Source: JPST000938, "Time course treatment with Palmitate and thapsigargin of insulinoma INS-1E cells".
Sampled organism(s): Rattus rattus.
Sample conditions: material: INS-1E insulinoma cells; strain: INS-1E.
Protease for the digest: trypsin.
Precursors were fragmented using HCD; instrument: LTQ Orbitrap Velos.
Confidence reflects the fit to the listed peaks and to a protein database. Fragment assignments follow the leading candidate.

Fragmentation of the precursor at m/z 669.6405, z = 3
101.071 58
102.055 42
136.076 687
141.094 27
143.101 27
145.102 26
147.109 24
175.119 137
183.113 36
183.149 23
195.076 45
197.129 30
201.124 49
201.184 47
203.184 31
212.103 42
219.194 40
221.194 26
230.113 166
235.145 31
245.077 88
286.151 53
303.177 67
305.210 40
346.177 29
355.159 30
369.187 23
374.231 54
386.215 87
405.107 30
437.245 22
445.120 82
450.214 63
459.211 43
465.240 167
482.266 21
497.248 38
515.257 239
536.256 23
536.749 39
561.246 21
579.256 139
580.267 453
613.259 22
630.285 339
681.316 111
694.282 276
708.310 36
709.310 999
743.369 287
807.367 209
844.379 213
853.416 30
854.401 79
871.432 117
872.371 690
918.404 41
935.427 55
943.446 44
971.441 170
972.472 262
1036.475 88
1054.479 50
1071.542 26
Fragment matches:
y1+: 175.12
y2+: 303.18
y3+: 450.21
y4+: 579.26
y5+: 694.28
y6+: 807.37
y7+: 935.43
y8+: 1036.48
b1+: 465.24
b2+: 580.27
b3+: 709.31
b4+: 872.37
b5+: 971.44
y2-NH3+: 286.15
y3-CH4SO+: 386.22
y4-CH4SO+: 515.26
y4-H2O+: 561.25
y5-CH4SO+: 630.29
y6-CH4SO+: 743.37
y7-CH4SO+: 871.43
y7-NH3+: 918.40
y7-H2O++: 459.21
y8-CH4SO+: 972.47
y9-CH4SO+: 1071.54
b6-H2O+: 1054.48
a1+: 437.25
a3+: 681.32
a4+: 844.38
a5+: 943.45
VT-H2O internal: 183.11
VT internal: 201.12
TQ-H2O internal: 212.10
TQ internal: 230.11
DE internal: 245.08
immonium Q: 101.07
immonium E: 102.06
immonium Y: 136.08
cleaved tag: 305.21
Match: [+304.2054]-C[+57.0215]DEYVTQLDEM[+15.9949]QR
ID confidence: 0.99
Next best: nothing close
Elemental formula: C75[13C]7H131N22[15N]O31S2
Error: -1.6 ppm
Cleavages seen: 12 of 12
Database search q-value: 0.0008
From protein: BICD cargo adaptor 1 (Bicd1, A0A8I5ZKI9)
Precursor neutral mass: 2005.900 Da
Order not fixed by the main ion series: none